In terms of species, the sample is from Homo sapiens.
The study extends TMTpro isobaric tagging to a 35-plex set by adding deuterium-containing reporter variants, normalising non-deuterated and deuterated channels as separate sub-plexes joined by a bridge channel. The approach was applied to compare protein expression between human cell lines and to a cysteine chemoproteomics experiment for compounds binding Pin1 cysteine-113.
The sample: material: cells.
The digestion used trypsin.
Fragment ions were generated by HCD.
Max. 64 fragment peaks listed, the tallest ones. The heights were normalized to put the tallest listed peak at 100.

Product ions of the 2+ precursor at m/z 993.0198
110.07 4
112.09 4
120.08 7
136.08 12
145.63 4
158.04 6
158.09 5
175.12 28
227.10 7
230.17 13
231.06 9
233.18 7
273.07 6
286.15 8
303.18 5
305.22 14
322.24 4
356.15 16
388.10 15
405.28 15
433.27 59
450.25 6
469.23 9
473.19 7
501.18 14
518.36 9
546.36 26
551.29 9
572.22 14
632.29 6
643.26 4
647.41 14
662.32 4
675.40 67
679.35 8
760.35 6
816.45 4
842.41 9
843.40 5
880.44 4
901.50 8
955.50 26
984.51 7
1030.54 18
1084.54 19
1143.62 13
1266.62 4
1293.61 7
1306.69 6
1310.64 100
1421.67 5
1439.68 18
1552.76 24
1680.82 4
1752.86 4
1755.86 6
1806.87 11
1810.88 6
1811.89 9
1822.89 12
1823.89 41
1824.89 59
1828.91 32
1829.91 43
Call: [TMTpro]-QLEPEELYQTFQR, probability 0.99
Modifications: a TMTpro tag on the N-terminus
Elemental formula: C83[13C]7H138N20[15N]2O28
Theoretical neutral mass: 1984.0226 Da
Precursor error: +1.2 ppm
Cleavages seen: 11 of 12
Taxon: Homo sapiens
Observed mass: 1984.025 Da
Specificity: one end was not made by the enzyme
Residues whose order the peaks leave open: P4-E5
Fragment ions: 112.09 = R-NH3 immonium; 120.08 = F immonium; 136.08 = Y immonium; 158.09 = y1-NH3; 175.12 = y1; 227.10 = internal EP; 286.15 = y2-NH3; 303.18 = y2; 305.22 = whole tag; 356.15 = internal EPE; 405.28 = a1; 433.27 = b1; 450.25 = y3; 469.23 = internal LEPE; 518.36 = a2; 546.36 = b2; 551.29 = y4; 632.29 = internal PEELY; 647.41 = a3; 662.32 = y5-NH3; 675.40 = b3; 679.35 = y5; 760.35 = internal PEELYQ; 842.41 = y6; 901.50 = b5; 955.50 = y7; 984.51 = prec-NH3²⁺; 1030.54 = b6; 1084.54 = y8; 1143.62 = b7; 1293.61 = y10-NH3; 1306.69 = b8; 1310.64 = y10; 1421.67 = y11-H2O; 1439.68 = y11; 1552.76 = y12